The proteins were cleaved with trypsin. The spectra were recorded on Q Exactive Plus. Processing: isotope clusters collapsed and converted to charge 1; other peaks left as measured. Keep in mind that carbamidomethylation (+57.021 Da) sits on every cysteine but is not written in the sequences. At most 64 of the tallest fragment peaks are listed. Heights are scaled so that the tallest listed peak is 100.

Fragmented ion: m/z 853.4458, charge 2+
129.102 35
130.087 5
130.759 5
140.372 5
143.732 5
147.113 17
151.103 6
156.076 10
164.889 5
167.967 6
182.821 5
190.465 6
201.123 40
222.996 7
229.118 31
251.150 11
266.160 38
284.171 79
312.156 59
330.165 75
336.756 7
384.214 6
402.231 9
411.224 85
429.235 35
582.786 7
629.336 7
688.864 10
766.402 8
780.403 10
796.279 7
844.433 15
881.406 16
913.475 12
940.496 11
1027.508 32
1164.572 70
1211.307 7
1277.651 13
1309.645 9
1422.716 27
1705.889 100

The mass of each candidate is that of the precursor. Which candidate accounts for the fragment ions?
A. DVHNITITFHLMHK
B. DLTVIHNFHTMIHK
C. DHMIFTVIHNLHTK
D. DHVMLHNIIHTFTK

Chosen: B (DLTVIHNFHTMIHK).

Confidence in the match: 0.99
Ions assigned: 147.113 y1, 284.171 y2, 629.336 y5, 766.402 y6, 913.475 y7, 1027.508 y8, 1164.572 y9, 582.786 y9²⁺, 1277.651 y10, 688.864 y11²⁺, 229.118 b2, 330.165 b3, 429.235 b4, 940.496 b8, 1309.645 b11, 1422.716 b12, 780.403 b13²⁺, 129.102 y1-H2O, 130.087 y1-NH3, 266.160 y2-H2O, 312.156 b3-H2O, 411.224 b4-H2O, 201.123 a2, 844.433 precursor-H2O²⁺, 1705.889 precursor, 251.150 int IH